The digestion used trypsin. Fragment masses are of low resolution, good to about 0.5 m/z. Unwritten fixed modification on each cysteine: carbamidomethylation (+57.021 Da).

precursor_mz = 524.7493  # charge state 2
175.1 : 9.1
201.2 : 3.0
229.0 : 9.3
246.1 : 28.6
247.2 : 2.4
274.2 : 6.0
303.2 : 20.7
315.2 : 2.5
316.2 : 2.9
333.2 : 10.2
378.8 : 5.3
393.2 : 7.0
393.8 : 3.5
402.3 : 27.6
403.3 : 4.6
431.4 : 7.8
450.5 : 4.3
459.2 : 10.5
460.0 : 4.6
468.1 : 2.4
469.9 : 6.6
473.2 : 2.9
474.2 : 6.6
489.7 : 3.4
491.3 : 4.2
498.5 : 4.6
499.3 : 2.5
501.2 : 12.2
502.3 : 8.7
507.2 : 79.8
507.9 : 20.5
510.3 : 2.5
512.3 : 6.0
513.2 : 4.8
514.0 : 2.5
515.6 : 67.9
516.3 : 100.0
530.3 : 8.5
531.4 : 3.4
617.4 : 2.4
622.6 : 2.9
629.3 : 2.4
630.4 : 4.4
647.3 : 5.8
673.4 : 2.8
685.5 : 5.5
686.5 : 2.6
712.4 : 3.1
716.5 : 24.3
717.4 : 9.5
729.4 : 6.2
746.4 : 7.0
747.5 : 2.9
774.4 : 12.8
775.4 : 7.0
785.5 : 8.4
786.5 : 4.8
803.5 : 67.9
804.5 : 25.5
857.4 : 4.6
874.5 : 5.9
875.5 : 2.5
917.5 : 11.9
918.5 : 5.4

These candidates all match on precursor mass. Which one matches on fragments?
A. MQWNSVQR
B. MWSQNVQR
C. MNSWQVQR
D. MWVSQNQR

C, peptide MNSWQVQR. Matching b and y ions: 9 for A, 9 for B, 13 for C and 6 for D.

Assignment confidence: 99%
Peak assignments: 175.1 -> y_1 | 229.0 -> b_2-NH3 | 246.1 -> b_2 | 303.2 -> y_2 | 315.2 -> b_3-H2O | 316.2 -> b_3-NH3 | 333.2 -> b_3 | 402.3 -> y_3 | 403.3 -> y_3 13C | 459.2 -> y_7²⁺ | 491.3 -> a_4 | 501.2 -> b_4-H2O | 512.3 -> y_4-H2O | 515.6 -> precursor-H2O²⁺ | 530.3 -> y_4 | 531.4 -> y_4 13C | 629.3 -> b_5-H2O | 647.3 -> b_5 | 716.5 -> y_5 | 717.4 -> y_5 13C | 729.4 -> b_6-NH3 | 746.4 -> b_6 | 747.5 -> b_6 13C | 785.5 -> y_6-H2O | 803.5 -> y_6 | 804.5 -> y_6 13C | 857.4 -> b_7-NH3 | 874.5 -> b_7 | 875.5 -> b_7 13C | 917.5 -> y_7 | 918.5 -> y_7 13C